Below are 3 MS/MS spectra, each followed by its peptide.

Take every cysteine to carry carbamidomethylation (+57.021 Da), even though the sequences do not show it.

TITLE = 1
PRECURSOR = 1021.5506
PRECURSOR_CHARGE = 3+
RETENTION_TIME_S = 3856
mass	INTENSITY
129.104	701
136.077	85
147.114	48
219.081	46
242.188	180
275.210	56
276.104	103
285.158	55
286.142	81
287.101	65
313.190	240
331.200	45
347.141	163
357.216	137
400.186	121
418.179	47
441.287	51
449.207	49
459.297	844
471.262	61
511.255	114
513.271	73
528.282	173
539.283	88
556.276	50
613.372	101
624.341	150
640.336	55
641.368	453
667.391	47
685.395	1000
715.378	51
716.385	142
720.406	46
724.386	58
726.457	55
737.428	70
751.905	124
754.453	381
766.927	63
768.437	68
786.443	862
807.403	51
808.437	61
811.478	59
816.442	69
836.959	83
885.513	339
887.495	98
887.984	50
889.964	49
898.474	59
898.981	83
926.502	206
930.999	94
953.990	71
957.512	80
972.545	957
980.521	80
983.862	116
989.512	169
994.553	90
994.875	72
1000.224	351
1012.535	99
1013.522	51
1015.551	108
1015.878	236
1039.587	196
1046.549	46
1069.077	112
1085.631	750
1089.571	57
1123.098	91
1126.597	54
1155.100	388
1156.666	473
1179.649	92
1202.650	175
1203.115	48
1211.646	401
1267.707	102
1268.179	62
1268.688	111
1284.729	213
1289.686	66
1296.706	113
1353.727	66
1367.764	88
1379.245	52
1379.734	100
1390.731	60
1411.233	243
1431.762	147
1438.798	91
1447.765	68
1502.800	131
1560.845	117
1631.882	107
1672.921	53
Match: IKDNGIIGDIYSTGLAM(+15.99)QALSVTPEPSKK
P(correct): 0.99
Next best: none
Modifications: oxidation on M17
Bond coverage: 26 of 28
Residues whose order the peaks leave open: P24-E25, P26-S27
Peaks accounted for:
685.395 → y6
972.545 → y9
786.443 → y7
459.297 → y4
1085.631 → y10
129.104 → y1-H2O
1156.666 → y11
641.368 → b6
1211.646 → y23(2+)
1155.100 → y22(2+)
754.453 → b7
1000.224 → p-CH4SO(3+)
885.513 → y8
1411.233 → y27(2+)
313.190 → internal QAL
1015.878 → p-NH3(3+)
1284.729 → y12
926.502 → b9
1039.587 → b10
242.188 → b2
1202.650 → b11
528.282 → b5
989.512 → b19(2+)
347.141 → internal AM(+15.99)Q
624.341 → b6-NH3
1431.762 → y13
716.385 → y13(2+)
357.216 → b3
1502.800 → y14
751.905 → y14(2+)
400.186 → internal DNGI
1560.845 → b15
983.862 → y28(3+)
511.255 → b5-NH3
1296.706 → y25(2+)
1069.077 → y20(2+)
1268.688 → y24(2+) iso1
1015.551 → p-H2O(3+)
1631.882 → b16
276.104 → internal M(+15.99)Q
1267.707 → y12-NH3
613.372 → a6
1012.535 → y19(2+)
930.999 → y18(2+)
1179.649 → y23-CH4SO(2+)
1123.098 → y22-CH4SO(2+)
1438.798 → y14-CH4SO
1367.764 → y13-CH4SO
136.077 → imm(Y)
836.959 → y16(2+)
286.142 → internal IGD
953.990 → b18(2+)
737.428 → b7-NH3
816.442 → b16(2+)
768.437 → y7-H2O
1447.765 → b14
1353.727 → y26(2+)
1289.686 → b12
287.101 → internal DNG
1268.179 → y24(2+)
471.262 → b4
1390.731 → b13
811.478 → b8
724.386 → b14(2+)
1089.571 → b21(2+)
275.210 → y2
726.457 → a7
285.158 → internal NGI
1126.597 → y21(2+)
1672.921 → y16
441.287 → y4-H2O
715.378 → b14-H2O(2+)
889.964 → b17(2+)
449.207 → internal GDIY
147.114 → y1
418.179 → internal AM(+15.99)QA
667.391 → y6-H2O
219.081 → internal AM(+15.99)

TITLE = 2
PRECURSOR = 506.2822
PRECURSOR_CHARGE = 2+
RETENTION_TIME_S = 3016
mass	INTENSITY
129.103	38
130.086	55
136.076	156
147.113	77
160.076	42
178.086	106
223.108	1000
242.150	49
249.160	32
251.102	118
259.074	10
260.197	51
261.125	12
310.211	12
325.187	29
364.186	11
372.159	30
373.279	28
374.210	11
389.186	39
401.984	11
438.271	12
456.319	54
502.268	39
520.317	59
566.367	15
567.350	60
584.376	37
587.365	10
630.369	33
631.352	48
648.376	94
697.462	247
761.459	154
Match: SYLQM(+15.99)LLK
P(correct): 0.99
Next best: none
Modifications: oxidation on M5
Bond coverage: 6 of 7
Residues whose order the peaks leave open: S1-Y2
Peaks accounted for:
223.108 → a2
697.462 → y6-CH4SO
136.076 → imm(Y)
761.459 → y6
251.102 → b2
648.376 → y5
147.113 → y1
520.317 → y4
130.086 → y1-NH3
456.319 → y4-CH4SO
260.197 → y2
242.150 → internal LQ
631.352 → y5-NH3
389.186 → internal LQM(+15.99)
502.268 → internal LQM(+15.99)L
129.103 → y1-H2O
584.376 → y5-CH4SO
373.279 → y3
261.125 → internal M(+15.99)L
364.186 → b3
374.210 → internal M(+15.99)LL

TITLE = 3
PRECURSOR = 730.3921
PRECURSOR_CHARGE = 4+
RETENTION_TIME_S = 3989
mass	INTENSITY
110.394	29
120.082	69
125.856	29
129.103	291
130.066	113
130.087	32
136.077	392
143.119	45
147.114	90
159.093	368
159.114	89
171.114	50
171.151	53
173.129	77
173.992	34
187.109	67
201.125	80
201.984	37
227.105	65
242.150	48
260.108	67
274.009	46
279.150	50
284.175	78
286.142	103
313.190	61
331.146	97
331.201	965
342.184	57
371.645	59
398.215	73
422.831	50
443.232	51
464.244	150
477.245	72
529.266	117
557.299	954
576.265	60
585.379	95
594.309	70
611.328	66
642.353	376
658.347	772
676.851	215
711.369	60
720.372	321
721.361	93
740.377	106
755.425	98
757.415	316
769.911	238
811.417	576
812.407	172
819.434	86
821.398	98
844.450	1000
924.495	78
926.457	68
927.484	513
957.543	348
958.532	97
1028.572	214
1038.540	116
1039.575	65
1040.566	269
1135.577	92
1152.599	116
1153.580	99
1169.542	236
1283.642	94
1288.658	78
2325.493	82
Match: IKDNGIIGDIYSTGLAMQALSVTPEPSK
P(correct): 0.90
Next best: none
Modifications: none
Bond coverage: 7 of 27
Residues whose order the peaks leave open: I1-Q18, A19-L20, P24-E25, P26-S27
Peaks accounted for:
844.450 → y8
331.201 → y3
557.299 → y5
658.347 → y6
136.077 → imm(Y)
757.415 → y7
129.103 → y1-H2O
1028.572 → y10
286.142 → internal IGD
331.146 → internal AMQ
147.114 → y1
159.114 → internal SV-CO
201.125 → internal LS
173.129 → internal LS-CO
260.108 → internal MQ
187.109 → internal SV
227.105 → internal PE
313.190 → y3-H2O
171.114 → internal GI
279.150 → y5(2+)
242.150 → internal GLA
143.119 → internal GI-CO
130.087 → y1-NH3

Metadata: Organism: Homo sapiens. Digestion of the proteins employed trypsin. Fragment ions were generated by HCD.